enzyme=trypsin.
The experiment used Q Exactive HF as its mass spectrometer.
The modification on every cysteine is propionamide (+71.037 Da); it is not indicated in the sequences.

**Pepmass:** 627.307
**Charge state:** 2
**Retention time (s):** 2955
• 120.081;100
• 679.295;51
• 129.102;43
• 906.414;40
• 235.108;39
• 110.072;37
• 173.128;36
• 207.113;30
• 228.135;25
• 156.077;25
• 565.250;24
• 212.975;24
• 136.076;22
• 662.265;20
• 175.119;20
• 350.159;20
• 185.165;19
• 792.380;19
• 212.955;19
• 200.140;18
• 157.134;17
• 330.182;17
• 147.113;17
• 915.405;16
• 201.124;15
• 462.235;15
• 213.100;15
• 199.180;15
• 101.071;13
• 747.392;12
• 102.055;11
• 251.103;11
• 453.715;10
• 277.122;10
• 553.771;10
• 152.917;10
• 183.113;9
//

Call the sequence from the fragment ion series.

For precursor m/z 627.307 and charge 2+: neutral mass 1252.599 Da.

y ions: C-terminus first, starting mass water plus a proton (19.018):
y1 156.077: +137.059 = H
y2 213.100: +57.023 = G
y3 350.159: +137.059 = H
y5 565.250: +215.091 = possibly N + T, or Q + S
y6 679.295: +114.045 = N
y7 792.380: +113.085 = L/I
y8 906.414: +114.034 = N
MH+ minus the last y ion: 347.19 = a gap that this step does not resolve

From the N-terminus, the b series, with one proton (1.007) as its origin:
b2 235.108: +234.101 = possibly A + Y, or F + S, or H + P
b4 462.235: +227.127 = possibly A + R, or L/I + N, or Q + V

b 235.108 plus y 906.414 differs from the neutral mass plus two protons by 113.09 = L/I

These steps get as far as [234.101]LNLN[215.091]HGH, leaving the gaps open. Each L may be isoleucine.

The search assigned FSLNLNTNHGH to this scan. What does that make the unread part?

Gap 234.101 -> FS (234.100)
Gap 215.091 -> TN (215.091)
Peptide mass: 1252.595 Da (calculated).

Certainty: very strong
What each peak is: 110.072 imm. H, 120.081 imm. F, 156.077 y1, 173.128 int. SL-CO, 183.113 int. SL-H2O, 200.140 int. LN-CO, 201.124 int. SL, 207.113 a2, 213.100 y2, 228.135 int. LN, 235.108 b2, 330.182 b3-H2O, 350.159 y3, 453.715 y8^2+, 462.235 b4, 553.771 y10^2+, 565.250 y5, 662.265 y6-NH3, 679.295 y6, 792.380 y7, 906.414 y8